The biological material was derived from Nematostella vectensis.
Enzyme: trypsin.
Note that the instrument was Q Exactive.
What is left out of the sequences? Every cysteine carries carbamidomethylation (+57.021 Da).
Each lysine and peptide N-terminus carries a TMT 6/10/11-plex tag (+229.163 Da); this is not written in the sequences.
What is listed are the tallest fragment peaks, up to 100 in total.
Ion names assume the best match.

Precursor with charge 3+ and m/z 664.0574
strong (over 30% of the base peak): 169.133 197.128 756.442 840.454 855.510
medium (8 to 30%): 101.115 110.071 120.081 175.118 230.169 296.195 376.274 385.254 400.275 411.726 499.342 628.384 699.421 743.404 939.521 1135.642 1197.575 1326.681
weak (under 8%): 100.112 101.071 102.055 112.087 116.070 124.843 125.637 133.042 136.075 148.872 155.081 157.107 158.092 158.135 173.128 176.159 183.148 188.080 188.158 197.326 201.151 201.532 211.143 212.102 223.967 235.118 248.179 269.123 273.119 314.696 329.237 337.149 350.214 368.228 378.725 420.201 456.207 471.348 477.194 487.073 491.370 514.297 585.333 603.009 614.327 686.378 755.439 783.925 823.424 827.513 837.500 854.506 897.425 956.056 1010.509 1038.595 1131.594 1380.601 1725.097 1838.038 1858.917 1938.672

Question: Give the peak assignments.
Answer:
ion	m/z
y8	840.45
b6	756.44
int(VP)	197.13
int(VP-CO)	169.13
b7	855.51
b4	628.38
y11	1135.64
cleaved tag	230.17
y1	175.12
y3	385.25
b5	699.42
b3	499.34
int(VPV)	296.20
y7	743.40
y9	939.52
y8-H2O++	411.73
b2	400.28
y3-NH3	368.23
a7	827.51
int(PG)	155.08
imm. E	102.06
b1	329.24
y8-NH3	823.42
imm. R-NH3	112.09
y1-NH3	158.09
int(PGTAE)	456.21
y5	585.33
y6	686.38
b7-H2O	837.50
y10	1038.60
a3	471.35
int(PI-CO)	183.15
y4	514.30
int(PI)	211.14
y1-H2O	157.11

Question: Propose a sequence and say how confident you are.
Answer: VAVEAGVPVVPGTAEPIR
How sure: 99%

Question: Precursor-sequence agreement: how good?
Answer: The deviation from the calculated m/z of 664.0560 is +2.1 ppm.